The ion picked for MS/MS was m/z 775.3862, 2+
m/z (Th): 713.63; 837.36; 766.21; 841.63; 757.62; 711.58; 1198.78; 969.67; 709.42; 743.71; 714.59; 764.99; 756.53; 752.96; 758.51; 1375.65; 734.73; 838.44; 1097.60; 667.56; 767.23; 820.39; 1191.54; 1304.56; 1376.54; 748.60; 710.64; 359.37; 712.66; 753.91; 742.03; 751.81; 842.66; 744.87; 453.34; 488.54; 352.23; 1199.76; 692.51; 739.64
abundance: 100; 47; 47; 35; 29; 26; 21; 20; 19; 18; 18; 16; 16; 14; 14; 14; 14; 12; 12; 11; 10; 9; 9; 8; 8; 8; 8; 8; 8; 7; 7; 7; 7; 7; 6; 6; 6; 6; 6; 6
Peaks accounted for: 352.23 b2, 359.37 y3, 453.34 b3, 488.54 y4, 692.51 b5-17, 709.42 b5, 713.63 y6, 714.59 y6 13C, 766.21 parent-18^2, 820.39 b6-17, 837.36 b6, 838.44 b6 13C, 841.63 y7, 842.66 y7 13C, 969.67 y8, 1097.60 y9, 1191.54 b9, 1198.78 y10, 1199.76 y10 13C, 1304.56 b10, 1375.65 b11, 1376.54 b11 13C
Possible identities:
1. (cam)-M(ox)FTQQQPQELAR	70%
Precursor neutral mass: 1548.758 Da

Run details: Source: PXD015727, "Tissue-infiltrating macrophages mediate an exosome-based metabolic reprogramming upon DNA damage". Source organism: Mus musculus. Experimental condition: run type: fraction series; material: bone marrow-derived macrophage conditioned medium; medium: serum-free medium; time: 24 hours culture; extract: SDS-PAGE gel slices, in-gel trypsin digest. The digesting enzyme was trypsin. Measured on LTQ Orbitrap. Fragment masses are of low resolution, good to about 0.5 m/z.